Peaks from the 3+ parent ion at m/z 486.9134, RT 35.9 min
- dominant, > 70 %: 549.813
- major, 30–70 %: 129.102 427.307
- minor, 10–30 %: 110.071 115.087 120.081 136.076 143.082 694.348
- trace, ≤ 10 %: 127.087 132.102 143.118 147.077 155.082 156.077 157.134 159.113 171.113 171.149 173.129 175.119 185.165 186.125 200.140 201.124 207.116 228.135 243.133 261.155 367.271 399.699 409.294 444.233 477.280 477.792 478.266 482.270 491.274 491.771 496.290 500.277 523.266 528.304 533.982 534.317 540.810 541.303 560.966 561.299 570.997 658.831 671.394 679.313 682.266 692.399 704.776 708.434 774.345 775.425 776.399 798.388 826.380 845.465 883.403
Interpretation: AACDPRHGRYLTV
ID confidence: 0.90
PTMs: none; Molecular formula: C62H99N21O18S; Monoisotopic mass: 1457.7198 Da; Matched intensity: 42%; Bond coverage: 4 of 12; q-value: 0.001; Order not shown by the fragments: C3-D4, P5-R6, H7-V13
Assignments: [(110.071, "imm H"), (115.087, "a2"), (136.076, "imm Y"), (143.082, "b2"), (201.124, "y2-H2O"), (540.810, "y9-H2O^2"), (541.303, "y9-NH3^2"), (549.813, "y9^2"), (658.831, "y11^2"), (694.348, "y12^2"), (845.465, "y7")]

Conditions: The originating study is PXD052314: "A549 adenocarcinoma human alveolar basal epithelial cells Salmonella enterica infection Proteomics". Organisms in this study: Escherichia coli and Homo sapiens. Digestion protocol: none (no protease). Run on Orbitrap Exploris 480, fragmented with HCD.